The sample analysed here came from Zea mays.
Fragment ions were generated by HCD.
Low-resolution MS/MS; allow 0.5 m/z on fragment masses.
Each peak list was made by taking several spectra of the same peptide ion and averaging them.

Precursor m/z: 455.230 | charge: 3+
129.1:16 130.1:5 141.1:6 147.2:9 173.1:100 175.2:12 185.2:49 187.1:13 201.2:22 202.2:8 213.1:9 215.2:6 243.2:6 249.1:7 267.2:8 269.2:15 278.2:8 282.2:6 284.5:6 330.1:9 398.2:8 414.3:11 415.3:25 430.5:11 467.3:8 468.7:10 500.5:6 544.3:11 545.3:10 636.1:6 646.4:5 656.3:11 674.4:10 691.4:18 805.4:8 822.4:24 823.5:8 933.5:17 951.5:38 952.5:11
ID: IVSIEMFEHMK
ID confidence: 0.99
Calculated monoisotopic mass: 1362.6676 Da
Backbone bonds with an ion: 8 of 10
Ions assigned: 147.2 is y1+, 278.2 is y2+, 415.3 is y3+, 544.3 is y4+, 691.4 is y5+, 822.4 is y6+, 951.5 is y7+, 213.1 is b2+, 129.1 is y1-H2O+, 398.2 is y3-NH3+, 674.4 is y5-NH3+, 805.4 is y6-NH3+, 467.3 is y7-H2O++, 282.2 is b3-H2O+, 185.2 is a2+, 823.5 is y6+ iso1, 952.5 is y7+ iso1